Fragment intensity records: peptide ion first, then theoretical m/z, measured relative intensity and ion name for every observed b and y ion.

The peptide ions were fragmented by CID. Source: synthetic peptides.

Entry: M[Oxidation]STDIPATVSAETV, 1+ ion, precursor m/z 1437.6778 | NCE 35
506.246:1 <y5>
564.233:4 <b5>
605.314:2 <y6>
661.286:1 <b6>
706.362:3 <y7>
732.323:4 <b7>
833.371:6 <b8>
874.452:100 <y9>
932.439:39 <b9>
987.536:8 <y10>
1019.471:8 <b10>
1090.509:11 <b11>
1102.563:2 <y11>
1203.610:3 <y12>
1219.551:32 <b12>
1290.642:1 <y13>
1320.599:25 <b13>

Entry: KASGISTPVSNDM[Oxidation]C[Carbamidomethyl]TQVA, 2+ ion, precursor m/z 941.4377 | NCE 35
287.171:1 <b3>
317.182:3 <y3>
418.230:2 <y4>
421.243:1 <b9^2+>
457.277:15 <b5>
544.309:8 <b6>
578.260:5 <y5>
579.293:2 <b12^2+>
645.357:55 <b7>
652.811:4 <b13^2+>
725.296:10 <y6>
732.827:5 <b14^2+>
742.409:2 <b8>
783.350:6 <b15^2+>
840.323:12 <y7>
841.478:59 <b9>
847.380:32 <b16^2+>
896.914:100 <b17^2+>
928.510:8 <b10>
954.366:2 <y8>
1041.398:33 <y9>
1042.553:12 <b11>
1140.466:3 <y10>
1157.580:13 <b12>
1237.519:68 <y11>
1304.615:7 <b13>
1338.566:12 <y12>
1425.599:14 <y13>
1464.646:6 <b14>
1538.682:1 <y14>
1565.693:7 <b15>
1595.704:3 <y15>
1682.736:1 <y16>
1753.773:1 <y17>

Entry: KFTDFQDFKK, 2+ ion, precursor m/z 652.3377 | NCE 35
275.208:9 <y2>
276.171:35 <b2>
320.160:1 <b5^2+>
333.184:1 <y5^2+>
377.218:4 <b3>
384.190:1 <b6^2+>
422.276:60 <y3>
441.703:1 <b7^2+>
464.232:2 <y7^2+>
492.245:47 <b4>
514.756:7 <y8^2+>
537.303:17 <y4>
579.285:21 <b9^2+>
588.290:100 <y9^2+>
639.314:16 <b5>
665.362:6 <y5>
767.372:9 <b6>
812.430:75 <y6>
882.399:91 <b7>
927.457:20 <y7>
1028.505:64 <y8>
1029.468:54 <b8>
1157.563:57 <b9>
1175.573:63 <y9>

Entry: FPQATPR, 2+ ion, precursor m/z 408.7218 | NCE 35
175.119:1 <y1>
245.128:8 <b2>
272.172:6 <y2>
286.661:4 <y5^2+>
335.188:100 <y6^2+>
373.187:11 <b3>
373.219:11 <y3>
444.224:19 <b4>
444.257:19 <y4>
545.272:1 <b5>
572.315:34 <y5>
642.325:1 <b6>
669.368:4 <y6>

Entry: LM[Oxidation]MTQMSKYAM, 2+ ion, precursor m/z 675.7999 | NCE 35
221.095:7 <y2>
261.127:7 <b2>
300.147:2 <y5^2+>
384.159:5 <y3>
392.167:7 <b3>
480.220:3 <y8^2+>
484.224:8 <b8^2+>
493.215:9 <b4>
512.254:14 <y4>
565.756:33 <b9^2+>
599.286:21 <y5>
601.274:100 <b10^2+>
619.258:14 <y10^2+>
621.273:25 <b5>
730.326:12 <y6>
752.314:16 <b6>
839.346:13 <b7>
858.385:8 <y7>
959.432:9 <y8>
967.441:22 <b8>
1090.473:18 <y9>
1130.504:20 <b9>
1201.541:17 <b10>
1237.508:1 <y10>

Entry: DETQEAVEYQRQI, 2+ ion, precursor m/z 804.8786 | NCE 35
245.077:1 <b2>
260.160:4 <y2>
346.124:2 <b3>
416.262:29 <y3>
468.251:1 <y7^2+>
474.183:3 <b4>
503.769:1 <y8^2+>
544.320:32 <y4>
568.291:1 <y9^2+>
603.226:14 <b5>
632.320:4 <y10^2+>
674.263:28 <b6>
675.302:22 <b11^2+>
682.844:18 <y11^2+>
707.383:58 <y5>
739.331:80 <b12^2+>
747.365:4 <y12^2+>
773.331:58 <b7>
836.426:100 <y6>
902.374:36 <b8>
935.495:33 <y7>
1006.532:28 <y8>
1065.437:27 <b9>
1135.574:14 <y9>
1193.496:21 <b10>
1263.633:2 <y10>
1349.597:29 <b11>
1364.680:1 <y11>
1477.655:1 <b12>

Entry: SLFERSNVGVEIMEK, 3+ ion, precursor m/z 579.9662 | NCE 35
201.123:5 <b2>
204.102:1 <y3^2+>
276.155:1 <y2>
317.171:1 <b5^2+>
325.165:1 <y5^2+>
348.192:2 <b3>
374.699:2 <y6^2+>
403.210:3 <y7^2+>
407.196:2 <y3>
417.709:2 <b7^2+>
452.744:2 <y8^2+>
467.243:19 <b8^2+>
477.234:1 <b4>
495.754:5 <b9^2+>
520.280:3 <y4>
545.288:7 <b10^2+>
553.282:4 <y10^2+>
609.809:2 <b11^2+>
631.332:5 <y11^2+>
633.336:2 <b5>
649.323:8 <y5>
666.351:1 <b12^2+>
695.853:9 <y12^2+>
720.367:3 <b6>
731.872:2 <b13^2+>
748.391:9 <y6>
769.388:100 <y13^2+>
796.393:4 <b14^2+>
805.412:19 <y7>
825.930:1 <y14^2+>
834.410:3 <b7>
904.481:1 <y8>
933.479:3 <b8>
990.500:1 <b9>
1018.524:1 <y9>
1089.569:1 <b10>
1105.556:1 <y10>
1218.611:1 <b11>
1261.657:1 <y11>

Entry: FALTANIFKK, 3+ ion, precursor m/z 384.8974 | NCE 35
147.113:1 <y1>
211.642:1 <y3^2+>
219.113:31 <b2>
268.184:1 <y4^2+>
275.208:1 <y2>
325.205:1 <y5^2+>
332.197:3 <b3>
360.724:4 <y6^2+>
411.248:21 <y7^2+>
422.276:5 <y3>
433.245:1 <b4>
467.790:100 <y8^2+>
503.308:40 <y9^2+>
503.790:40 <b9^2+>
504.282:5 <b5>
535.360:2 <y4>
618.325:2 <b6>
649.403:1 <y5>
720.440:1 <y6>
731.409:1 <b7>
821.488:1 <y7>
878.477:1 <b8>

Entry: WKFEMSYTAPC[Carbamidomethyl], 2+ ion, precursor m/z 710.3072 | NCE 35
276.101:84 <y2>
315.182:3 <b2>
347.138:10 <y3>
361.670:1 <b5^2+>
405.186:1 <b6^2+>
448.186:4 <y4>
462.250:2 <b3>
537.242:1 <b8^2+>
591.293:6 <b4>
611.249:8 <y5>
617.268:1 <y10^2+>
621.287:2 <b10^2+>
698.281:8 <y6>
722.333:7 <b5>
809.365:6 <b6>
829.322:4 <y7>
958.365:2 <y8>
972.428:10 <b7>
1073.476:14 <b8>
1105.433:5 <y9>
1144.513:100 <b9>
1233.528:1 <y10>
1241.566:1 <b10>

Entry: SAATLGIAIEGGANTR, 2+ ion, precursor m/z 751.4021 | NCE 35
230.114:1 <b3>
276.167:7 <y2>
331.161:2 <b4>
390.210:17 <y3>
409.212:1 <y8^2+>
444.245:7 <b5>
461.247:16 <y4>
501.267:7 <b6>
501.272:7 <y10^2+>
518.268:36 <y5>
529.783:1 <y11^2+>
575.290:100 <y6>
586.325:6 <y12^2+>
614.351:23 <b7>
636.849:8 <y13^2+>
672.367:3 <y14^2+>
685.388:31 <b8>
704.332:71 <y7>
798.472:25 <b9>
817.416:58 <y8>
888.453:82 <y9>
927.515:53 <b10>
984.536:24 <b11>
1001.537:14 <y10>
1041.557:14 <b12>
1058.559:49 <y11>
1112.595:16 <b13>
1171.643:7 <y12>
1226.638:14 <b14>
1272.691:1 <y13>
1327.685:5 <b15>
1343.728:1 <y14>

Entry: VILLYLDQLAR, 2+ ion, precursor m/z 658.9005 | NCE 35
213.160:14 <b2>
246.156:20 <y2>
326.244:28 <b3>
358.208:1 <y6^2+>
359.240:13 <y3>
439.328:22 <b4>
487.299:16 <y4>
496.282:4 <y8^2+>
552.824:33 <y9^2+>
602.326:100 <y5>
602.391:100 <b5>
609.366:6 <y10^2+>
715.410:79 <y6>
715.475:79 <b6>
830.502:9 <b7>
878.473:96 <y7>
958.561:16 <b8>
991.557:35 <y8>
1071.645:36 <b9>
1104.641:41 <y9>
1142.682:47 <b10>
1217.725:1 <y10>